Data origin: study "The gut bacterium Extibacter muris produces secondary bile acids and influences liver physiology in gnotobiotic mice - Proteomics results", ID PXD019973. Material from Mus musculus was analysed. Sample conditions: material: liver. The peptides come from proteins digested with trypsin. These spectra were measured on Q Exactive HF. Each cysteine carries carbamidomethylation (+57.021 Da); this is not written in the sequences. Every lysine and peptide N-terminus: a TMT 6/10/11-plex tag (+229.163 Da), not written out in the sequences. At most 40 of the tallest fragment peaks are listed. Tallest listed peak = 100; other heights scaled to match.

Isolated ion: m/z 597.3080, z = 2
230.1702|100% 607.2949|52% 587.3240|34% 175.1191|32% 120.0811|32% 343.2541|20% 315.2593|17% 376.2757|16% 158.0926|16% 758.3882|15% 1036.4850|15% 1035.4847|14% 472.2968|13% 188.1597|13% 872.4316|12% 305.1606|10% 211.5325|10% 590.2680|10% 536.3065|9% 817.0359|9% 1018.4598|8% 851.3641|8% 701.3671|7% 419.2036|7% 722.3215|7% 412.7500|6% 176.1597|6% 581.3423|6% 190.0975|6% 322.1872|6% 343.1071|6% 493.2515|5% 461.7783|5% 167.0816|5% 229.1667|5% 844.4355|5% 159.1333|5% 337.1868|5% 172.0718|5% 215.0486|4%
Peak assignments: y1+ at 175.12; y2+ at 322.19; y4+ at 493.25; y5+ at 607.29; y6+ at 722.32; y7+ at 851.36; b1+ at 343.25; b2+ at 472.30; b3+ at 587.32; b4+ at 701.37; b5+ at 758.39; b6+ at 872.43; y1-NH3+ at 158.09; y2-NH3+ at 305.16; y3-NH3+ at 419.20; y5-NH3+ at 590.27; a1+ at 315.26; a6+ at 844.44; internal NG at 172.07; imm F at 120.08; intact tag at 230.17
Peptide candidates:
- IEDNGNFR (0.99)
Monoisotopic mass: 1192.6039 Da; Share of listed intensity explained: 73%; Cleavages seen: 7 of 7; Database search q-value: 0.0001; Neutral mass: 1192.601 Da; Residues the ladder does not order: none